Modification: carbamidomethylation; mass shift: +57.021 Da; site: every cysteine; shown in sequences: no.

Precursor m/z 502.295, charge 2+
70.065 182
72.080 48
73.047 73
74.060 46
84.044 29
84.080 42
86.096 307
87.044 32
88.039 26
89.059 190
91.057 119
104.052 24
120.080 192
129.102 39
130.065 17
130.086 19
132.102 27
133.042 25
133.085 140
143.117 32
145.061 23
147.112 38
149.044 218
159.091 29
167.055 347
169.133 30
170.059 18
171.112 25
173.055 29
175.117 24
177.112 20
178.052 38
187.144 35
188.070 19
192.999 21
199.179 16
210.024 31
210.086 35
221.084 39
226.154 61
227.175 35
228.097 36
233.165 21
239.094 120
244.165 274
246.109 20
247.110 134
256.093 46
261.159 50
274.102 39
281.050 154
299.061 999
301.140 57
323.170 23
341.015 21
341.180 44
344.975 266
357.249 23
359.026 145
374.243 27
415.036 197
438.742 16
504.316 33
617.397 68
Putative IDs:
* DGTILFLPK (good)
Modified residues: none; Calculated mass: 1002.5750 Da; Matched intensity: 28%; Cleavages seen: 7 of 8; From protein: Piwi-like protein 1 (Piwil1, Q9JMB7); Species: Mus musculus; Measured neutral mass: 1002.575 Da; Cleavage: one end was not made by the enzyme
Annotated peaks:
86.10: immonium L/I
244.17: y2
120.08: immonium F
70.07: immonium P
617.40: y5
226.15: y2-H2O
74.06: immonium T
256.09: b3-H2O
84.08: immonium K-NH3
129.10: y1-H2O
274.10: b3
147.11: y1
504.32: y4
173.06: b2
374.24: int(ILF)
88.04: a1
357.25: y3
145.06: a2
246.11: a3
130.09: y1-NH3

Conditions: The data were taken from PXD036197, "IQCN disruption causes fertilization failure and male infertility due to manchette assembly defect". Derived from Mus musculus. Sample details: strain: C57BL/6J; material: testis; time: 8 weeks of age; extract: calmodulin immunoprecipitation eluate. Digest: trypsin. For these measurements the instrument was Q Exactive HF. Fragment m/z values are singly charged equivalents where a charge could be assigned, and as recorded otherwise.